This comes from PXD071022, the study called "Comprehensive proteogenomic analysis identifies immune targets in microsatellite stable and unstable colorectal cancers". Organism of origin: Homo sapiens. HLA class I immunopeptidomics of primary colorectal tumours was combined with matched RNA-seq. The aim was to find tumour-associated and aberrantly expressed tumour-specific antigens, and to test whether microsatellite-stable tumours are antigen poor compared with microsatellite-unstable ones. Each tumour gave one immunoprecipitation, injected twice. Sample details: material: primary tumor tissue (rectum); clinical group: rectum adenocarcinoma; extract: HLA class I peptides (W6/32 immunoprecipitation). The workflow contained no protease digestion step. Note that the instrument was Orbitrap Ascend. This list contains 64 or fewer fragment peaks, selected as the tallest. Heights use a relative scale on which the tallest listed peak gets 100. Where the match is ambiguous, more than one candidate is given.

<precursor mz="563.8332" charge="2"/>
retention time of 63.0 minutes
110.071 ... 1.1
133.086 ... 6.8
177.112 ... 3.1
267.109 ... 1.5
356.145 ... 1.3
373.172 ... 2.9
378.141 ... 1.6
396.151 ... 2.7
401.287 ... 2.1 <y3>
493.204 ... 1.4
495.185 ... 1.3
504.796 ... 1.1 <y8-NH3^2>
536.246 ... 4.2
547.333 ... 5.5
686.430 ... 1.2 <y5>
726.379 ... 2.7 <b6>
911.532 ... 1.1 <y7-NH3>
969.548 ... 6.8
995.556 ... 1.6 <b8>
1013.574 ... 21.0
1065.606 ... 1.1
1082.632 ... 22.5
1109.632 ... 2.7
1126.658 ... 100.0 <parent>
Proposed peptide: TPIEREIRL
Confidence: 0.85
Runners-up: another sequence or form (0.15)
Modifications: none
Molecular formula: C49H87N15O15
Theoretical neutral mass: 1125.6506 Da
Bonds covered: 3 of 8
Protein: Mitotic interactor and substrate of PLK1 (MISP, Q8IVT2)
Location: 291-299
Species: Homo sapiens
Observed mass: 1125.652 Da